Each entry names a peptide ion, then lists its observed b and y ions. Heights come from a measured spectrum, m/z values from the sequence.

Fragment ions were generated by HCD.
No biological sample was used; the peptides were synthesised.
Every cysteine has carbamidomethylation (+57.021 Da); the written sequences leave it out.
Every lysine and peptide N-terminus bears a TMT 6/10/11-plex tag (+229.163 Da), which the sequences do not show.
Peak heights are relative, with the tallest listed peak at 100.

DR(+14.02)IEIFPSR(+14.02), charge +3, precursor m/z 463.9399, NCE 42
187.113	9	y3^2
189.135	100	y1
258.161	27	b2^2
260.648	2	y4^2
276.167	14	y2
314.703	4	b3^2
345.197	30	b1
373.219	83	y3
379.224	97	b4^2
435.766	28	b5^2
509.300	22	b6^2
515.314	4	b2
520.288	43	y4
523.311	14	y8^2
557.827	2	b7^2
633.372	27	y5
757.441	10	b4
762.414	19	y6
870.525	6	b5
875.499	9	y7
1017.593	3	b6

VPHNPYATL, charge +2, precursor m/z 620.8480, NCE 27
233.150	7	y2
304.187	2	y3
329.239	12	b1
339.200	52	b4^2
387.727	24	b5^2
469.258	67	b6^2
504.777	100	b7^2
555.301	25	b8^2
563.350	16	b3
564.303	26	y5
677.393	35	b4
912.457	2	y8
937.509	1	b6
1008.546	2	b7

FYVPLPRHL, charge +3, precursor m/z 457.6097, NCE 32
132.102	2	y1
261.661	6	y4^2
269.161	5	y2
366.729	6	y6^2
377.239	31	b1
425.262	2	y3
522.315	100	y4
540.302	94	b2
551.834	4	b7^2
620.364	2	b8^2
635.399	11	y5
639.370	82	b3
732.452	50	y6
849.507	1	b5

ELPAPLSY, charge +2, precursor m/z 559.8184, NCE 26
182.081	12	y1
269.113	25	y2
359.213	1	b1
472.297	8	b2
479.250	15	y4
569.350	2	b3
640.387	100	b4
850.524	37	b6
937.556	8	b7